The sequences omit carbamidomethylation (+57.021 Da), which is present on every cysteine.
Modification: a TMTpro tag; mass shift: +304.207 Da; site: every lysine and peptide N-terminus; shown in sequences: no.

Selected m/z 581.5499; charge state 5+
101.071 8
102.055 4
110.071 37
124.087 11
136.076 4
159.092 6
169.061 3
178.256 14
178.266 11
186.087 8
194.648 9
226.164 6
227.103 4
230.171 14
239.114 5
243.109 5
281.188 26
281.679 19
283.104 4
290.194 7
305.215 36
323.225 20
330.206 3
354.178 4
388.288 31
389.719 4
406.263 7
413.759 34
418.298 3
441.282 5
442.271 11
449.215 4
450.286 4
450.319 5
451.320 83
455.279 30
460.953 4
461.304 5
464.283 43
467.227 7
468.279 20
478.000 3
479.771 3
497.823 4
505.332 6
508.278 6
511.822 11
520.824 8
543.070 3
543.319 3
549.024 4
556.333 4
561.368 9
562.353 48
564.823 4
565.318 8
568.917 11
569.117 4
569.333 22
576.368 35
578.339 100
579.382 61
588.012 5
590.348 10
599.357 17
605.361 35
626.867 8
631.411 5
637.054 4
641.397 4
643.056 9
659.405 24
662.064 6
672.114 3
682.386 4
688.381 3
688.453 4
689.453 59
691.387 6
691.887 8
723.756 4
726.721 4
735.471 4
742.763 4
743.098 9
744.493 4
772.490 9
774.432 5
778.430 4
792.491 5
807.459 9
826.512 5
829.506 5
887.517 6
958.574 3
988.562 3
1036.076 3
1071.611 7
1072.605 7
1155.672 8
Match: TVAIHTLDPEKLGQGGVQK (confidence 99%)
Formula: C111[13C]21H222N28[15N]6O37
Monoisotopic mass: 2902.7062 Da
Precursor mass error: +2.4 ppm
Share of listed intensity explained: 69%
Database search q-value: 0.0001
Protein match: Complement C3 (C3, P01027)
Order not shown by the fragments: none
Assigned peaks: 578.34 b8(2+), 451.32 y1, 579.38 y2, 689.45 b4, 562.35 y2-17, 464.28 b6(2+), 110.07 Imm-H, 305.22 tag ion, 576.37 b3, 605.36 b11(3+), 413.76 b5(2+), 455.28 b6-18(2+), 659.41 internal PEK, 569.33 b8-18(2+), 281.68 y2-17(2+), 511.82 b7-18(2+), 561.37 y2-18, 643.06 b12(3+), 772.49 internal PEKL, 743.10 b16(3+) M+1, 186.09 internal GQ, 626.87 b9(2+), 1155.67 b8, 691.89 b10(2+) M+1, 101.07 Imm-Q, 520.82 b7(2+), 467.23 internal HTLD, 406.26 b1, 290.19 y2(2+), 691.39 b10(2+), 505.33 b2, 662.06 b13(3+), 226.16 y1(2+), 774.43 internal DPEK, 826.51 b5, 243.11 internal GQG, 792.49 y5, 829.51 internal PEKLG, 239.11 internal HT, 682.39 b10-18(2+), 641.40 internal PEK-18, 723.76 b15(3+), 742.76 b16(3+), 102.06 Imm-E, 735.47 y4, 227.10 internal PE

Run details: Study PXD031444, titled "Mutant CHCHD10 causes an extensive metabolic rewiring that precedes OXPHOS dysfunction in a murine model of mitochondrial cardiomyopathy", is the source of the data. Source organism: Mus musculus. The sample: material: heart. enzyme=trypsin. Data were collected with HCD fragmentation on Orbitrap Fusion Lumos.